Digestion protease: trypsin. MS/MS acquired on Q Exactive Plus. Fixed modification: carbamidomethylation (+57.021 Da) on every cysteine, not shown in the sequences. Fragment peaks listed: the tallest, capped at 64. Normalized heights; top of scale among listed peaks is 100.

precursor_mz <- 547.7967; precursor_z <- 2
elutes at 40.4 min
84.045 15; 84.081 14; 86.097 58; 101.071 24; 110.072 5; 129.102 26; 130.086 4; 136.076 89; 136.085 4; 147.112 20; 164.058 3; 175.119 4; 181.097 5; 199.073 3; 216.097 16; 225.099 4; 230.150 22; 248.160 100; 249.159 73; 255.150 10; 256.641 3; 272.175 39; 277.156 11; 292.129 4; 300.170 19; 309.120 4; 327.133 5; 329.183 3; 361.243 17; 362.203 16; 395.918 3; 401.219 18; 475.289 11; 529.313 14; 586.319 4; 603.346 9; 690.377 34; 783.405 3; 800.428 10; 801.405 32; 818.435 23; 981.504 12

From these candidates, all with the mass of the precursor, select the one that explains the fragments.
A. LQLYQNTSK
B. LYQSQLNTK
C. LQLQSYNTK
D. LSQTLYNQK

It's B: LYQSQLNTK.

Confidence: 99%
What each peak is:
84.045 imm(Q-NH3)
84.081 imm(K-NH3)
86.097 imm(L/I)
101.071 imm(Q)
129.102 y1-H2O
130.086 y1-NH3
136.076 imm(Y)
147.112 y1
216.097 internal QS
230.150 y2-H2O
248.160 y2
249.159 a2
277.156 b2
292.129 internal YQ
329.183 internal SQL
362.203 y3
475.289 y4
586.319 y5-NH3
603.346 y5
690.377 y6
800.428 y7-H2O
801.405 y7-NH3
818.435 y7
981.504 y8